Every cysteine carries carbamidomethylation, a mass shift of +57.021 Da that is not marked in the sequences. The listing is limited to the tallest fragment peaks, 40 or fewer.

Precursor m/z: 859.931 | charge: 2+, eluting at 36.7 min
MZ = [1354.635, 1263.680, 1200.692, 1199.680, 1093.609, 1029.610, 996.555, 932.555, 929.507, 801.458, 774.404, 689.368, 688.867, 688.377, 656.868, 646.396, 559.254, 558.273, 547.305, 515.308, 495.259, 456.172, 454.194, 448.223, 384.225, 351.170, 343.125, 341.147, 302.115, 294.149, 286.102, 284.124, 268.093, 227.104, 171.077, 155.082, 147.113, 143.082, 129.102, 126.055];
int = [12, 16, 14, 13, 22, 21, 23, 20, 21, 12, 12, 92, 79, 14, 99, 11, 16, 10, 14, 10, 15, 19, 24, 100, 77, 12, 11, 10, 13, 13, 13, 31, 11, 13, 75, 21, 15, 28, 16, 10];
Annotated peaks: y1+ = 147.113; y2+ = 294.149; y3+ = 351.170; y4+ = 448.223; y6+ = 689.368; y9+ = 996.555; y10+ = 1093.609; y10++ = 547.305; y12+ = 1263.680; y13++ = 688.867; b3+ = 286.102; b4+ = 343.125; b5+ = 456.172; y1-H2O+ = 129.102; y4-CH4SO+ = 384.225; y5-NH3+ = 559.254; y9-CH4SO+ = 932.555; y10-CH4SO+ = 1029.610; y10-CH4SO++ = 515.308; y12-CH4SO+ = 1199.680; y13-CH4SO++ = 656.868; b3-H2O+ = 268.093; internal P[Oxidation]G-CO = 143.082; internal GP = 155.082; internal P[Oxidation]G = 171.077; internal P[Oxidation]P[Oxidation] = 227.104; internal P[Oxidation]GP[Oxidation] = 284.124; internal PGM[Oxidation] = 302.115; internal GP[Oxidation]P[Oxidation]G = 341.147; internal P[Oxidation]GP[Oxidation]P[Oxidation]G = 454.194; internal PPPIIQ = 646.396; y12-CH4SO+ M+1 = 1200.692
Top hit: GDP[Oxidation]GP[Oxidation]P[Oxidation]GPPPIIQPGM[Oxidation]K - long shot; GDP[Oxidation]GP[Oxidation]P[Oxidation]GPPPIIQP[Oxidation]GMK - long shot

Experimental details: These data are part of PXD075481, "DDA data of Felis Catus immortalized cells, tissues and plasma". The biological material was derived from Felis catus. Recorded for this sample: material: brain tissue; health: healthy. Proteins were subjected to digestion with trypsin. Run on Q Exactive HF, fragmented with HCD.